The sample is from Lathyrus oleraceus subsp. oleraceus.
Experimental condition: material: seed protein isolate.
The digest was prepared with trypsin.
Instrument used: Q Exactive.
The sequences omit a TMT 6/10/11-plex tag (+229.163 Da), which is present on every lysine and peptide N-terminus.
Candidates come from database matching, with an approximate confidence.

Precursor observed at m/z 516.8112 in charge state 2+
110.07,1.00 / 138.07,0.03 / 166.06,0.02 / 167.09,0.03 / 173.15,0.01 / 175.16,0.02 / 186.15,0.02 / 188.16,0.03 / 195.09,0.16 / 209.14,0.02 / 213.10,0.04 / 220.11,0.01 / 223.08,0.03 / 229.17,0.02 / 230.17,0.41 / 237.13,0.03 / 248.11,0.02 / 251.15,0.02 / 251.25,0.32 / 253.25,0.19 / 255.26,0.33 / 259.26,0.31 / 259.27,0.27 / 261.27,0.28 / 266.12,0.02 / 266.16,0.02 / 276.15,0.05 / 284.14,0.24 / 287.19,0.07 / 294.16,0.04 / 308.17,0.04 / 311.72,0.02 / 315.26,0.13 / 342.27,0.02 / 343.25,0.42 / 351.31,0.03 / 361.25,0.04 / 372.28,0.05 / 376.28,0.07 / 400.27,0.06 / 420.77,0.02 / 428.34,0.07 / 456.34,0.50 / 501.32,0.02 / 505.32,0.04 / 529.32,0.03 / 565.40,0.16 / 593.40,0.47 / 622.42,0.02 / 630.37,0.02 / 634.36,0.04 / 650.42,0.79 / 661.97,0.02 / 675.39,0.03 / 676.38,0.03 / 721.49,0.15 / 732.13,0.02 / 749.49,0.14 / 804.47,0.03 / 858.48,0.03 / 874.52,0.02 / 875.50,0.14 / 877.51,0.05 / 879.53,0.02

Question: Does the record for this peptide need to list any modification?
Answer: No modifications to list.

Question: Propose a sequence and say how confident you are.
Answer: LLHGVHGA [probable]

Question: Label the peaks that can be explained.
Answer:
mz,ion
110.07,imm(H)
167.09,HG-CO internal
195.09,HG internal
209.14,VH-CO internal
230.17,cleaved tag
237.13,VH internal
251.15,LH internal
266.12,y3-H2O
284.14,y3
294.16,HGV internal
308.17,LHG internal
315.26,a1
343.25,b1
428.34,a2
456.34,b2
565.40,a3
593.40,b3
622.42,a4
650.42,b4
721.49,a5
749.49,b5

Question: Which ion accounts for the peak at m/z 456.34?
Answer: At m/z 456.34: b2, corresponding to the first 2 residues (LL), charge 1+.